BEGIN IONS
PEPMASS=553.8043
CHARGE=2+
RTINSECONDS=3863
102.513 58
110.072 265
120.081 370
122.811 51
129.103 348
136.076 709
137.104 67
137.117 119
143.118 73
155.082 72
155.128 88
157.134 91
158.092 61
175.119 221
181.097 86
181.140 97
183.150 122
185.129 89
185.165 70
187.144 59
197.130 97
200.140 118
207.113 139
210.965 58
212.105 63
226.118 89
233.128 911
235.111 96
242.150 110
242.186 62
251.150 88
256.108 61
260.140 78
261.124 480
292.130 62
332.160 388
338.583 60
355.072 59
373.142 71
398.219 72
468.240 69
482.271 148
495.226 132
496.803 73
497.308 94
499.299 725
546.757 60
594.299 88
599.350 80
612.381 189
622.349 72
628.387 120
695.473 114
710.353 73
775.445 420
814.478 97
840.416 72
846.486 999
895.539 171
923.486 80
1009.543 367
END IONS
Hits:
1) PYAYIPLNR 99%
Modified residues: none | Elemental formula: C53H79N13O13 | Precursor error: +1.8 ppm | Backbone bonds with an ion: 6 of 8 | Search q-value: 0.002 | Species: Homo sapiens | Peptide ends: one end was not made by the enzyme
Fragment ions: y7 846.486, a2 233.128, y4 499.299, Imm-Y 136.076, b2 261.124, y6 775.445, b3 332.160, y8 1009.543, y1 175.119, y5 612.381, y4-NH3 482.271, b4 495.226, y1-NH3 158.092

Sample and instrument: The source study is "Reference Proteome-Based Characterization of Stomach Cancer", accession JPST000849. Sample origin: Homo sapiens. Sample details: strain: SNU-1; material: cells; health: stomach cancer; fraction: fraction 7. Peptides were produced with trypsin as the protease. Instrument: Q Exactive; fragmentation: HCD.